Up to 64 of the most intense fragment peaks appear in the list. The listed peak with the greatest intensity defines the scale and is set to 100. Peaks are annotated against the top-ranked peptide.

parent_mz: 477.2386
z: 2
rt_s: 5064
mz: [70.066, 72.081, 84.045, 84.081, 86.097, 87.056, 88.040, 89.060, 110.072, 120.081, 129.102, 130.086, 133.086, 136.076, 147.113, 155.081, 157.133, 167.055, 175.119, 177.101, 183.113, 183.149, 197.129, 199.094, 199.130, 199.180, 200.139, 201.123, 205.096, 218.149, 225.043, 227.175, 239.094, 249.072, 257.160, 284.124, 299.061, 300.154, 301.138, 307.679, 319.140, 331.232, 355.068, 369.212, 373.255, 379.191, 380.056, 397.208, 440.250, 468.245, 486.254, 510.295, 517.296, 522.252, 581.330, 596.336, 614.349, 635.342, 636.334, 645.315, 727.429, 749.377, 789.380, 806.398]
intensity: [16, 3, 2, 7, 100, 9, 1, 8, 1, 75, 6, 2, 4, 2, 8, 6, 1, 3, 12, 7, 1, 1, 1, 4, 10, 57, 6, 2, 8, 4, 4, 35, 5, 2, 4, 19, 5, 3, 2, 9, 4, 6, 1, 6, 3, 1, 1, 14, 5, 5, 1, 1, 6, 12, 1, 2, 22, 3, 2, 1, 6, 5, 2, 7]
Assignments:
175.119  y1 +R
373.255  y3 +VV
522.252  y4 +C[Methylthio]
635.342  y5 +I
749.377  y6 +N
806.398  y7 +G
205.096  b2 +FG
319.140  b3 +N
257.160  y2-NH3
789.380  y7-NH3
177.101  a2
249.072  internal C[Methylthio]V
72.081  imm. V
86.097  imm. L/I
87.056  imm. N
120.081  imm. F
Peptide call: FGNIC[Methylthio]VVR
P(correct): 99%
Formula: C41H68N12O10S2
Calculated monoisotopic mass: 952.4623 Da
Error: +0.4 ppm
Explained intensity: 45%
Backbone bonds with an ion: 6 of 7
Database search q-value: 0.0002
Measured neutral mass: 952.463 Da
Order not fixed by the main ion series: none

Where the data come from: The sample analysed here came from Homo sapiens. The sample: strain: HEK293T; material: cells (anti-FLAG immunoprecipitate); treatment: empty vector control; time: 48 h after transfection; extract: glycine eluate, trypsin digest. For digestion, trypsin was used. Note that the data were acquired on Q Exactive with HCD fragmentation.